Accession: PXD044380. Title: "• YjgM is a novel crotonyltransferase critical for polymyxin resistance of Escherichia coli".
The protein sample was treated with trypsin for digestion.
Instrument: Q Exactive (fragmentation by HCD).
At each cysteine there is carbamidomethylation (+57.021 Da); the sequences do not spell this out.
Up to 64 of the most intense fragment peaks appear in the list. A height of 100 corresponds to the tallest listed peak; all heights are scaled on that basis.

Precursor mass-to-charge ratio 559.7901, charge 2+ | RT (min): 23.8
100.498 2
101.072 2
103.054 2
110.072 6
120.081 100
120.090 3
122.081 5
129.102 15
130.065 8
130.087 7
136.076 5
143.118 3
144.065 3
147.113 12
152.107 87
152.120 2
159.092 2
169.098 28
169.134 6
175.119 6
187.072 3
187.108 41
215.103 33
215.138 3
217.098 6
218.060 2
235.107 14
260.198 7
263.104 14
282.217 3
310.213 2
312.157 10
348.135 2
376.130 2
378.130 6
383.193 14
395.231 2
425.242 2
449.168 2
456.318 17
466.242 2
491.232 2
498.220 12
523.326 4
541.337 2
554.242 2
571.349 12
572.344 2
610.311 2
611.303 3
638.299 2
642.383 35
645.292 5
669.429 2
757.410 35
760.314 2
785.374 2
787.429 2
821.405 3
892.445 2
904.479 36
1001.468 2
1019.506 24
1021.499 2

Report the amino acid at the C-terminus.
Lysine, i.e. K.

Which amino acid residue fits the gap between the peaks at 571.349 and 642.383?
That is a gap of 71.034, so it matches alanine (A) (residue mass 71.037).

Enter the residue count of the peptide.
Residues: 9.

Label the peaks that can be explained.
147.113,y1 +K
260.198,y2 +L
456.318,y3 +K(+68.03)
571.349,y4 +D
642.383,y5 +A
757.410,y6 +D
904.479,y7 +F
1019.506,y8 +D
215.103,b2 +VD
129.102,y1-H2O
130.087,y1-NH3
187.108,a2
187.072,internal-DA
235.107,internal-DF-CO
263.104,internal-DF
282.217,internal-K(+68.03)L-CO
310.213,internal-K(+68.03)L
312.157,internal-DK(+68.03)
378.130,internal-DFD
383.193,internal-ADK(+68.03)
425.242,internal-DK(+68.03)L
449.168,internal-DFDA
498.220,internal-DADK(+68.03)
120.081,immonium F

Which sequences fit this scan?
1. VDFDADK(+68.03)LK: high, 99%

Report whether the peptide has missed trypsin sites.
Count: 0.

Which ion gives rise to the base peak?
At m/z 120.081 the ion is immonium F, which denotes the immonium ion of phenylalanine.

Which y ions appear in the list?
y1, y2, y3, y4, y5, y6, y7 and y8.